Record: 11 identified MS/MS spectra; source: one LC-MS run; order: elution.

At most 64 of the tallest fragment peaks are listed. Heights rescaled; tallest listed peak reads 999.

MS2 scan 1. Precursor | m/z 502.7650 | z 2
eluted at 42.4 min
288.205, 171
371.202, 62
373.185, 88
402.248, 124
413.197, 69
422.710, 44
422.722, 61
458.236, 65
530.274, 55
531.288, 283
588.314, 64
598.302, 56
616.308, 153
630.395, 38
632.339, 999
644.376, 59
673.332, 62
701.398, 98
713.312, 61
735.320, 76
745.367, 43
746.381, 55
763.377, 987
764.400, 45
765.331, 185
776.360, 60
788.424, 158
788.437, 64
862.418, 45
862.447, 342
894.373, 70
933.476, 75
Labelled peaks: 402.248 y3, 531.288 y4, 632.339 y5, 763.377 y6, 862.447 y7, 933.476 y8, 373.185 b4, 745.367 y6-H2O, 422.722 y7-H2O++, 458.236 y8-H2O++
Proposed peptides: {"AAVMTELNR": "99%"}
Share of listed intensity explained: 64%; Neutral mass: 1003.515 Da; Residues the ladder does not order: L7-R9

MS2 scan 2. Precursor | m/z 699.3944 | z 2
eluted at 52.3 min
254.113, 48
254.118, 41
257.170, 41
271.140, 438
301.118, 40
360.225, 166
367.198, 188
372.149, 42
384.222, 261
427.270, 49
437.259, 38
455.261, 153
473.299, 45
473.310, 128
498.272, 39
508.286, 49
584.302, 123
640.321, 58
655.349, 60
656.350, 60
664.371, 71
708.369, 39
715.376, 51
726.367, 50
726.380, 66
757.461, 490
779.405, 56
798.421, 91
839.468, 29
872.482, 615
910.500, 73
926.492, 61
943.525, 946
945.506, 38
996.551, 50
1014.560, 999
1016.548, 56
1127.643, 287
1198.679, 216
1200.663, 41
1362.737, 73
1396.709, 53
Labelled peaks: 360.225 y4, 473.310 y5, 757.461 y8, 872.482 y9, 943.525 y10, 1014.560 y11, 1127.643 y12, 1198.679 y13, 271.140 b3, 384.222 b4, 455.261 b5, 926.492 y10-NH3, 996.551 y11-H2O, 254.113 b3-NH3, 367.198 b4-NH3, 508.286 b6-H2O, 427.270 a5, 372.149 internal ADGQ
Proposed peptides: {"AQALAADGQVLAAAK": "99%"}
Share of listed intensity explained: 80%; Neutral mass: 1396.774 Da; Residues the ladder does not order: A1-Q2, G8-V10, A12-K15

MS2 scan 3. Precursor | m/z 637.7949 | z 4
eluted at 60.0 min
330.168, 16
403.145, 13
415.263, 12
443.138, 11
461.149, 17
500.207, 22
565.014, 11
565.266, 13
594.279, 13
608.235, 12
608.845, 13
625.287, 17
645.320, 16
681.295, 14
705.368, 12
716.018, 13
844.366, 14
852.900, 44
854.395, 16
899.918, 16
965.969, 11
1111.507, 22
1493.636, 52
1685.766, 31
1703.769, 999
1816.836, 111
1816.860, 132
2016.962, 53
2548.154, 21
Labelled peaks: 500.207 y9++, 625.287 y11++, 1493.636 y13, 1703.769 y15, 1816.836 y16, 2016.962 y18, 716.018 y19+++, 403.145 b4, 681.295 y12-NH3++, 1685.766 y15-H2O, 899.918 y16-H2O++, 2548.154 prec, 330.168 internal ESL, 461.149 internal SDEE
Proposed peptides: {"ASDEESLLPIDEHIEEGHDAEGR": "90%"}
Share of listed intensity explained: 80%; Neutral mass: 2547.150 Da; Residues the ladder does not order: A1-E4, S6-L7, P9-I10, D11-E12, H13-I14, E15-R23

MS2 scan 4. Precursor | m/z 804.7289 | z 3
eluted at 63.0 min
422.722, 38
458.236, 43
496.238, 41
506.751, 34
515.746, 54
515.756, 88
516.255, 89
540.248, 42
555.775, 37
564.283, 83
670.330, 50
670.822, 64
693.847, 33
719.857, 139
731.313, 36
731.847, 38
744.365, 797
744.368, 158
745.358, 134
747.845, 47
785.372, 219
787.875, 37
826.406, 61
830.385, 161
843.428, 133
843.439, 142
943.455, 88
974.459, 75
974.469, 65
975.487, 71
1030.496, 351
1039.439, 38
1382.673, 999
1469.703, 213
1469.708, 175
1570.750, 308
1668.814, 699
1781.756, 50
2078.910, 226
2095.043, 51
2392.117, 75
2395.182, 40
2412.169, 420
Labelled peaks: 744.365 y6, 843.428 y7, 974.469 y8, 1382.673 y12, 1469.708 y13, 731.313 b6, 830.385 b7, 943.455 b8, 1030.496 b9, 515.756 b9++, 564.283 b10++, 670.330 b12++, 719.857 b13++, 785.372 b14++, 1668.814 b15, 826.406 y7-NH3, 506.751 b9-H2O++, 555.775 b10-NH3++, 2412.169 prec, 540.248 internal PPDVM, 516.255 b9++ 13C
Proposed peptides: {"RPSTC[+57.0215]EVISPPDVMVPTEQNR": "90%"}
Share of listed intensity explained: 71%; Neutral mass: 2411.165 Da; Residues the ladder does not order: R1-E6, P11-D12, P16-R21

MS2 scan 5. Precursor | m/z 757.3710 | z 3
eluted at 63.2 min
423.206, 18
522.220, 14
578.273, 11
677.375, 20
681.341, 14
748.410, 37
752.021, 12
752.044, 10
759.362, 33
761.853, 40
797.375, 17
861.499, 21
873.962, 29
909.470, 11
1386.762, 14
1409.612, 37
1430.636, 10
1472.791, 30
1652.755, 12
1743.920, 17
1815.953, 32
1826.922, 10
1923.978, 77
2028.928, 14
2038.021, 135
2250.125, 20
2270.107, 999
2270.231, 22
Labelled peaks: 677.375 y6, 748.410 y7, 861.499 y8, 1826.922 y16, 1923.978 y17, 2038.021 y18, 1409.612 b12, 761.853 b13++, 797.375 b14++, 2270.107 prec
Proposed peptides: {"TMNPDEARDHELLAGFQAVR": "90%"}
Share of listed intensity explained: 81%; Neutral mass: 2269.091 Da; Residues the ladder does not order: T1-M2, D5-L12, G15-R20

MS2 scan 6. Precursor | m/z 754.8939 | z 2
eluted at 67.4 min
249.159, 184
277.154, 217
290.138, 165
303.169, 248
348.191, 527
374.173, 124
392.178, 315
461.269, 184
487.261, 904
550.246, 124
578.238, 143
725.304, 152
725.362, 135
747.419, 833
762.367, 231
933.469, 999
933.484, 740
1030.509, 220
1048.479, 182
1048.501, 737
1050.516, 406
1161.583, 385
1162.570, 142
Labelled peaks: 487.261 y4, 747.419 y6, 933.484 y8, 1048.501 y9, 1161.583 y10, 348.191 b3, 461.269 b4, 762.367 b7, 1030.509 y9-H2O, 249.159 internal IY-CO, 277.154 internal IY, 392.178 internal YID
Proposed peptides: {"AIYIDGEFISQPR": "90%"}
Share of listed intensity explained: 66%; Neutral mass: 1507.773 Da; Residues the ladder does not order: A1-Y3, G6-E7, F8-I9, S10-R13

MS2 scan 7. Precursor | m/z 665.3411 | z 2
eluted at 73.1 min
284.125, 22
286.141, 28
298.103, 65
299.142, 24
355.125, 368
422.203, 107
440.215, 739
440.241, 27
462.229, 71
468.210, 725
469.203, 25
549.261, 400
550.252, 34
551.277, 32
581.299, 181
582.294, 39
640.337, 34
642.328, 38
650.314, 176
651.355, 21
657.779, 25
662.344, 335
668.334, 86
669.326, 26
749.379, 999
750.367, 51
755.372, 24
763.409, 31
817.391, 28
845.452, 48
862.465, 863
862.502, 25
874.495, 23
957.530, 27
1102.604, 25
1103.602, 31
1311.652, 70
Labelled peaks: 462.229 y4, 549.261 y5, 662.344 y6, 749.379 y7, 862.465 y8, 298.103 b3, 355.125 b4, 468.210 b5, 581.299 b6, 668.334 b7, 957.530 y9-H2O, 650.314 b7-H2O, 763.409 b8-H2O, 440.215 a5, 286.141 internal DGI
Proposed peptides: {"[-17.0265]-QADGILSLSTDAR": "99%"}
Share of listed intensity explained: 87%; Neutral mass: 1328.668 Da; Residues the ladder does not order: Q1-D3, T10-R13

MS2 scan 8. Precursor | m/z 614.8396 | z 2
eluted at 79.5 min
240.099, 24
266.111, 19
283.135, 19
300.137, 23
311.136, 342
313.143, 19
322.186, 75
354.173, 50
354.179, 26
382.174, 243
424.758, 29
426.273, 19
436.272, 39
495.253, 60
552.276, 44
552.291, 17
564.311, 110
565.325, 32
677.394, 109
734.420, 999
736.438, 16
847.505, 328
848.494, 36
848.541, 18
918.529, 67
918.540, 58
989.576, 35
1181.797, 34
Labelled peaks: 322.186 y2, 564.311 y4, 677.394 y5, 734.420 y6, 847.505 y7, 918.540 y8, 989.576 y9, 240.099 b2, 311.136 b3, 382.174 b4, 495.253 b5, 552.276 b6, 283.135 a3, 354.179 a4
Proposed peptides: {"[-17.0265]-QQAAIGLEIFR": "99%"}
Share of listed intensity explained: 86%; Neutral mass: 1227.665 Da; Residues the ladder does not order: Q1-Q2, E8-I9, F10-R11

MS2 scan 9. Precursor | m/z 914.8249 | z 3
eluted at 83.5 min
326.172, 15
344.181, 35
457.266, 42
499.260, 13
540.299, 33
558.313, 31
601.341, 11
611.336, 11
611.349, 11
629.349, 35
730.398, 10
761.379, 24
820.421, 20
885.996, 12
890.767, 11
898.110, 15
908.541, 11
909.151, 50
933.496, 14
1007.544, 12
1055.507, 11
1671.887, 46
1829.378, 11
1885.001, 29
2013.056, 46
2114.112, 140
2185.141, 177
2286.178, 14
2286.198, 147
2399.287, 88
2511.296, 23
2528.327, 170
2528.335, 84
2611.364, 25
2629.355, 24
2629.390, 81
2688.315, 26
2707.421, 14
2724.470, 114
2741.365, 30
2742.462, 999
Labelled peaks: 1671.887 y14, 1885.001 y16, 2013.056 y17, 2114.112 y18, 2185.141 y19, 2286.198 y20, 2399.287 y21, 2528.327 y22, 2629.355 y23, 344.181 b3, 457.266 b4, 558.313 b5, 629.349 b6, 730.398 b7, 2511.296 y22-NH3, 2611.364 y23-H2O, 326.172 b3-H2O, 540.299 b5-H2O, 611.336 b6-H2O, 909.151 prec-NH3+++, 2742.462 prec
Proposed peptides: {"ITELTATQNVITNELERNEELAIK": "90%"}
Share of listed intensity explained: 80%; Neutral mass: 2741.453 Da; Residues the ladder does not order: N9-V10, I11-K24

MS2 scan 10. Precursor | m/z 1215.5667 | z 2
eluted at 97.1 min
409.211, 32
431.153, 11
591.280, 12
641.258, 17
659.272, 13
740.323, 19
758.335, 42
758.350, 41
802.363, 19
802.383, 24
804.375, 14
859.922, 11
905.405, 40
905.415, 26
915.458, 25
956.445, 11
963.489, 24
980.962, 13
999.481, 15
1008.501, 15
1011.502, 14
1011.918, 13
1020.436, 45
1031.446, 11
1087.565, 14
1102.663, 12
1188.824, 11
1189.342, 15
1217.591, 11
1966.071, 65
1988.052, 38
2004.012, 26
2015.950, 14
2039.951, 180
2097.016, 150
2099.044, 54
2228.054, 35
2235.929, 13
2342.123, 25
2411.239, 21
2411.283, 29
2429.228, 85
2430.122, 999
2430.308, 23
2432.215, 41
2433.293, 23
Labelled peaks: 409.211 y3, 1008.501 y10, 2097.016 y20, 2228.054 y21, 431.153 b4, 659.272 b6, 758.335 b7, 905.405 b8, 1020.436 b9, 641.258 b6-H2O, 740.323 b7-H2O, 2430.122 prec
Proposed peptides: {"SDMPLDVFDPAAYDASGGLVFDK": "90%"}
Share of listed intensity explained: 59%; Neutral mass: 2429.119 Da; Residues the ladder does not order: S1-D2, L5-D6, P10-Y13, D14-V20, F21-K23

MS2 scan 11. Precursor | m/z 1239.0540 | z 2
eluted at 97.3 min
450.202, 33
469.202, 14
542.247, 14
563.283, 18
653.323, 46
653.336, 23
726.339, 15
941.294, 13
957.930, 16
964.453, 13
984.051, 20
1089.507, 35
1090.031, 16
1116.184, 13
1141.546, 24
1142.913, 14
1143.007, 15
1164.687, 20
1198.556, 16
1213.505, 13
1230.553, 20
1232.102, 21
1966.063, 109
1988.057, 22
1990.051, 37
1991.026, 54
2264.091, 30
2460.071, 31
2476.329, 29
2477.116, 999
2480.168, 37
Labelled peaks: 450.202 y4, 563.283 y5, 726.339 y6, 1198.556 y10, 469.202 b6, 653.323 b8, 1230.553 prec-NH3++
Proposed peptides: {"GGGEPAAIYFDNSQTGWYLGMDK": "90%"}
Share of listed intensity explained: 9%; Neutral mass: 2476.093 Da; Residues the ladder does not order: G1-A6, A7-I8, Y9-S13, Q14-W17, G20-K23

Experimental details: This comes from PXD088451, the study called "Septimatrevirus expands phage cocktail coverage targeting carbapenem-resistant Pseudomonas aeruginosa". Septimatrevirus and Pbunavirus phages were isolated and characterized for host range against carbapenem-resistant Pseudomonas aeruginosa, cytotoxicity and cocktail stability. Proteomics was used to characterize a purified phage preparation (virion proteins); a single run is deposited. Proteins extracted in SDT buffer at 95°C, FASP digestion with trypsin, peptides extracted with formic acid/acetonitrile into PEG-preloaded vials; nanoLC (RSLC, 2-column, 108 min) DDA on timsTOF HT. Protease for the digest: trypsin. Mass spectrometer used: timsTOF HT.